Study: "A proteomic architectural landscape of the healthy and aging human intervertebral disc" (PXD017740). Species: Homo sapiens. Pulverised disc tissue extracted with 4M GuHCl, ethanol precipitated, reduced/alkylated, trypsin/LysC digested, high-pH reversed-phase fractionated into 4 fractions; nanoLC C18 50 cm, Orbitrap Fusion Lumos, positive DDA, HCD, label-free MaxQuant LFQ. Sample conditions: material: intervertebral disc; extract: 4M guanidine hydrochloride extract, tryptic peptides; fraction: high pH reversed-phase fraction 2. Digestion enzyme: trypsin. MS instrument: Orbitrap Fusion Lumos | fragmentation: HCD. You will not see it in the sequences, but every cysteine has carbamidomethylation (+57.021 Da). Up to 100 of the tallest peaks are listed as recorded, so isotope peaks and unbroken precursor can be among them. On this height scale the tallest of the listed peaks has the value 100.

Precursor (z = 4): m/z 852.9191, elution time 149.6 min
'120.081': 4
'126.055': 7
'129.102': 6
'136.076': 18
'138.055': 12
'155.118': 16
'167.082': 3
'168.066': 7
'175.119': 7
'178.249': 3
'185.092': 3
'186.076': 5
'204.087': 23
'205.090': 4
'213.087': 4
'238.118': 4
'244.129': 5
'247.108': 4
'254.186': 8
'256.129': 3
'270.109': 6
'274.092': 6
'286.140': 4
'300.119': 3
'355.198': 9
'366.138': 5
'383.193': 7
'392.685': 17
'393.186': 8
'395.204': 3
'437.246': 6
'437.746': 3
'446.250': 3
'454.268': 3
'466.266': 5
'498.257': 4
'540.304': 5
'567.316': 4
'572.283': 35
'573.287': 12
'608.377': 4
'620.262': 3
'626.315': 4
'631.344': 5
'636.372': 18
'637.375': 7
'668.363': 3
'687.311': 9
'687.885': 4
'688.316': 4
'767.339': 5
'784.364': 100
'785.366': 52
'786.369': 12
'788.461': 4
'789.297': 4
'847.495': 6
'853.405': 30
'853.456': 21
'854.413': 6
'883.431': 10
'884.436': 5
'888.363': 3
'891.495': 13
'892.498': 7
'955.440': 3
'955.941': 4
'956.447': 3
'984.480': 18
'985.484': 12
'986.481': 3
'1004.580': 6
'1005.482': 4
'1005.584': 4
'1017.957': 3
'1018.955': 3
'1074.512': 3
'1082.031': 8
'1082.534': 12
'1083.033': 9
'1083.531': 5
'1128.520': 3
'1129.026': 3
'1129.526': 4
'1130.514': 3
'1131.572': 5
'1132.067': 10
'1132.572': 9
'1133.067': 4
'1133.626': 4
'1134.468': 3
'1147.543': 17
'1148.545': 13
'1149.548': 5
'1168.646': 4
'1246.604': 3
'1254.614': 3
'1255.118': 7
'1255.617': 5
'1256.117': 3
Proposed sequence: (+26.02)-KVPDGLPSALEQLYMEHNNVYTVPDSYFR
Estimated probability: 0.80
Other contenders: n/a
Precursor neutral mass: 3407.647 Da
Fragment assignments: imm(F) 120.081; imm(Y) 136.076; b1 155.118; int. PS-H2O 167.082; y1 175.119; int. PS 185.092; int. PD 213.087; int. PSA-H2O 238.118; b2 254.186; int. PSA 256.129; int. PDG 270.109; int. DGL 286.140; int. PDS 300.119; int. GLPS 355.198; int. PDGL 383.193; y6²⁺ 392.685; y6²⁺ isotope 393.186; b9-H2O²⁺ 437.246; b9-H2O²⁺ isotope 437.746; b9²⁺ 446.250; b4 466.266; int. PSALE 498.257; b11²⁺ 567.316; y4 572.283; y4 isotope 573.287; a6 608.377; int. PSALEQ 626.315; b12²⁺ 631.344; b6 636.372; b6 isotope 637.375; y5 687.311; b13²⁺ 687.885; y5 isotope 688.316; y6-NH3 767.339; y6 784.364; y6 isotope 785.366; y6 2nd isotope 786.369; y7 883.431; y7 isotope 884.436; b9 891.495; b9 isotope 892.498; y8 984.480; y8 isotope 985.484; y8 2nd isotope 986.481; b10 1004.580; b10 isotope 1005.584; y16²⁺ 1017.957; b19²⁺ 1082.031; b19²⁺ isotope 1082.534; b19²⁺ 2nd isotope 1083.033; b19²⁺ 3rd isotope 1083.531; y9-NH3 1130.514; b20²⁺ 1131.572; b20²⁺ isotope 1132.067; b20²⁺ 2nd isotope 1132.572; b20²⁺ 3rd isotope 1133.067; b11 1133.626; y9 1147.543; y9 isotope 1148.545; y9 2nd isotope 1149.548; y10 1246.604; b22-H2O²⁺ 1254.614; b22-NH3²⁺ 1255.118; b22-NH3²⁺ isotope 1255.617; b22-NH3²⁺ 2nd isotope 1256.117